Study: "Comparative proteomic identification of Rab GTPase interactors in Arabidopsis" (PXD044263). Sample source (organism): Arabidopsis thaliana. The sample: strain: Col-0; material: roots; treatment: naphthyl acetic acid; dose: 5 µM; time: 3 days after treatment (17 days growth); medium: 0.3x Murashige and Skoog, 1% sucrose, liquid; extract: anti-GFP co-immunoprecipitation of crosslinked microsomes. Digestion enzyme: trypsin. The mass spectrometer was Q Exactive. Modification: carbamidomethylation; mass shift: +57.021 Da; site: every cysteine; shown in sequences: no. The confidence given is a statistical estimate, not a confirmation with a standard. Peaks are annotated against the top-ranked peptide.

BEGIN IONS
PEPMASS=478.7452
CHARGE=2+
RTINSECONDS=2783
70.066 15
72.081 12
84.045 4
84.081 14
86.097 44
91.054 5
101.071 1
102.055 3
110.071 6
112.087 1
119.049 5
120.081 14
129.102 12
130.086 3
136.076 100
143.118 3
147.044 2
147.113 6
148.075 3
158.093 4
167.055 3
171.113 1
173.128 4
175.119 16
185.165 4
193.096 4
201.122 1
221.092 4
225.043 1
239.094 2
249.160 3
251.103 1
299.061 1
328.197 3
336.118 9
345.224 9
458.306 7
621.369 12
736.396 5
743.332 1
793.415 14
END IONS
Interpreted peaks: 175.12 = y1; 345.22 = y3; 458.31 = y4; 621.37 = y5; 736.40 = y6; 793.42 = y7; 221.09 = b2; 336.12 = b3; 158.09 = y1-NH3; 328.20 = y3-NH3; 193.10 = a2; 143.12 = int(IG-CO); 171.11 = int(IG); 86.10 = Imm-L/I; 112.09 = Imm-R-NH3; 136.08 = Imm-Y
Candidates:
- YGDYIGIR (99%)
PTMs: none
Explained intensity: 65%
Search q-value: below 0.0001
Observed mass: 955.476 Da
Stretches of unproven order: G6-I7